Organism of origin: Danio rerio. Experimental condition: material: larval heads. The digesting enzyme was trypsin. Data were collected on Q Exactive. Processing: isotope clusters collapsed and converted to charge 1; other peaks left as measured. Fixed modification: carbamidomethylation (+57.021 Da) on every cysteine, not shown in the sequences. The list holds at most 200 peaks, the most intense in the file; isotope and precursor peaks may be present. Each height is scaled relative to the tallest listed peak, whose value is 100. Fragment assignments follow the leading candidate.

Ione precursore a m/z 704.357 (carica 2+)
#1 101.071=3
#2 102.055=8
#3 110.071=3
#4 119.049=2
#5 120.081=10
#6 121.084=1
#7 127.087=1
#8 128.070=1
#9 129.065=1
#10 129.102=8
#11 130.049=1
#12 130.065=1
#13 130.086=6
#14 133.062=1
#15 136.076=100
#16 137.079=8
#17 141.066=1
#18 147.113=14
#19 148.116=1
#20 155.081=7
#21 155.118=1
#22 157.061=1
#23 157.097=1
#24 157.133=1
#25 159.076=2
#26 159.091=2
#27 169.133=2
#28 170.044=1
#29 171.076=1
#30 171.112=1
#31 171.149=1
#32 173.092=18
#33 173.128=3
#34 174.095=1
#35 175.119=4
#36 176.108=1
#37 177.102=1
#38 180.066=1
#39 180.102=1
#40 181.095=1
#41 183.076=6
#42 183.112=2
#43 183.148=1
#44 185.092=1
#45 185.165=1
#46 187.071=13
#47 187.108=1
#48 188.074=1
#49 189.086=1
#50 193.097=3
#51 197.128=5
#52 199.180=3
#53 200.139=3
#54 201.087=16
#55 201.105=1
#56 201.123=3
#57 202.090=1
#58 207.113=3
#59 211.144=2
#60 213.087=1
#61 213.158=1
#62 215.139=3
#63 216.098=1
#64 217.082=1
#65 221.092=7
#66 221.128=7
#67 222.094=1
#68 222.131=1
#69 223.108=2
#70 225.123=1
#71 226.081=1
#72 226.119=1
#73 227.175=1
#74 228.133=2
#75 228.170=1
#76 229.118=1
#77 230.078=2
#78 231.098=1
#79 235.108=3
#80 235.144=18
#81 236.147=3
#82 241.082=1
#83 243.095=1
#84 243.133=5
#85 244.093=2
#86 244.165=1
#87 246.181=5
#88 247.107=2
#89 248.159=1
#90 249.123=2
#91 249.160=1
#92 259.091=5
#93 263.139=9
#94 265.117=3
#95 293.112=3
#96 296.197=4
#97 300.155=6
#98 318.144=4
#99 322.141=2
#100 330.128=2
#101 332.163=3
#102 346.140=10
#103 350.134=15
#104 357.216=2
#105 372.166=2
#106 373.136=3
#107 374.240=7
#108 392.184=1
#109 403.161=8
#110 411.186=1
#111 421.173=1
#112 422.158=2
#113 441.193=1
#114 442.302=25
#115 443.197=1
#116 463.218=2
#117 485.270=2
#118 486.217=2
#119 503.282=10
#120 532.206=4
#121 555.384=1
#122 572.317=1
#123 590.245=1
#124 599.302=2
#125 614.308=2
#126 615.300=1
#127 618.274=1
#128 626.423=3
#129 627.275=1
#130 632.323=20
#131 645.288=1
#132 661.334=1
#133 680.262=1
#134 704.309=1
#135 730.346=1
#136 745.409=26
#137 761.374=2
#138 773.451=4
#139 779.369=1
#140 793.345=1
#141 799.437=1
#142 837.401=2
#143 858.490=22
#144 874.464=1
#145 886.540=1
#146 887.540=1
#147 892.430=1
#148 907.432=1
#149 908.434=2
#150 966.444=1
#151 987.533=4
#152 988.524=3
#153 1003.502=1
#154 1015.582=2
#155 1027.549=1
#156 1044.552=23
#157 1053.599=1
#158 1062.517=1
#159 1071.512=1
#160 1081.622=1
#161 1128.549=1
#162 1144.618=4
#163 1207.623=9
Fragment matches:
147.113  y1
374.240  y3
503.282  y4
632.323  y5
745.409  y6
858.490  y7
987.533  y8
1044.552  y9
1207.623  y10
201.087  b2
421.173  b4
129.102  y1-H2O
130.086  y1-NH3
357.216  y3-NH3
485.270  y4-H2O
614.308  y5-H2O
615.300  y5-NH3
183.076  b2-H2O
346.140  b3-H2O
403.161  b4-H2O
532.206  b5-H2O
645.288  b6-H2O
102.055  a1
173.092  a2
159.076  internal GE-CO
187.071  internal GE
193.097  internal YG-CO
199.180  internal LL-CO
200.139  internal NI-CO
207.113  internal AY-CO
215.139  internal EL-CO
216.098  internal EN-CO
221.092  internal YG
225.123  internal EL-H2O
226.081  internal EN-H2O
227.175  internal LL
228.133  internal NI
231.098  internal EE-CO
235.108  internal AY
241.082  internal EE-H2O
243.133  internal EL
244.093  internal EN
259.091  internal EE
300.155  internal GEL
350.134  internal YGE
373.136  internal EEN
463.218  internal YGEL
486.217  internal LEEN
136.076  imm(Y)
137.079  imm(Y) iso1
148.116  y1 iso1
174.095  a2 iso1
188.074  internal GE iso1
202.090  b2 iso1
222.094  internal YG iso1
Putative peptide: EAYGELLEENIK [99%]
PTMs: none
Elemental formula: C62H98N14O23
Calculated monoisotopic mass: 1406.6929 Da
Intensity explained: 65%
Cleavages seen: 9 of 11
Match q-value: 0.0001
Source protein: Annexin (anxa1b, Q804H1)
Location: 154-165
Protein's organism: Danio rerio
Observed mass: 1406.699 Da